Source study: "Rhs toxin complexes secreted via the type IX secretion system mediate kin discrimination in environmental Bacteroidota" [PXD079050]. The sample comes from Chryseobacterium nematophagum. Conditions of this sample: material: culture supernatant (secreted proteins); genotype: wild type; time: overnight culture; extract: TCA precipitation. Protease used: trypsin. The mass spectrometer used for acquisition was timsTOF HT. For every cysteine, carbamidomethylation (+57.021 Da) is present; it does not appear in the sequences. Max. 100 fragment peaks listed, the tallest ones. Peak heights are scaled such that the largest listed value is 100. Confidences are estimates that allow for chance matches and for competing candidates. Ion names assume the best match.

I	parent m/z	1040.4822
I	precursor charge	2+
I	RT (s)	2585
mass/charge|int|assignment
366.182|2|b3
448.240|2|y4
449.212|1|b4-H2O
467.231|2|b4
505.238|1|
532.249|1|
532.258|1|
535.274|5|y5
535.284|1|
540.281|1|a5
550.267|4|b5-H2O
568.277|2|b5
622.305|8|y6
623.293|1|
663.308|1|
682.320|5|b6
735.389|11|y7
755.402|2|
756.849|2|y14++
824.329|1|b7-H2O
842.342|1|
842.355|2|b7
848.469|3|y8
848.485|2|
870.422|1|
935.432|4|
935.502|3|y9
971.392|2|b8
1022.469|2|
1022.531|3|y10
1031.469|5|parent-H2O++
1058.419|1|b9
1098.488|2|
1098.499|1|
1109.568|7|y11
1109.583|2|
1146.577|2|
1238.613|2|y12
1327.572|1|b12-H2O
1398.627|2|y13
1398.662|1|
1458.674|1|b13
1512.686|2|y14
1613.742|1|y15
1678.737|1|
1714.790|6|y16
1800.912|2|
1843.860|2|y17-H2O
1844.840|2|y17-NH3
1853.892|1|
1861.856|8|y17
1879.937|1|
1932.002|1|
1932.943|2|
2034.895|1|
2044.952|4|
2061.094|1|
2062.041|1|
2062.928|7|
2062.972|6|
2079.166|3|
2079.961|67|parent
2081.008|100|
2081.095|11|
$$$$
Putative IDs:
#1 FAFTTNCESSSILSSTEAK | 0.99
Molecular formula: C88H138N22O34S; Precursor error: +1.5 ppm; Explained intensity: 49%; Bond coverage: 14 of 18; Protein: T9SS C-terminal target domain-containing protein (D1632_13480, A0A3M7L7M7); Protein positions: 598-616; Taxon: Chryseobacterium nematophagum; Neutral mass: 2078.950 Da; Peptide ends: one end was not made by the enzyme; Residues the ladder does not order: F1-A2, T16-K19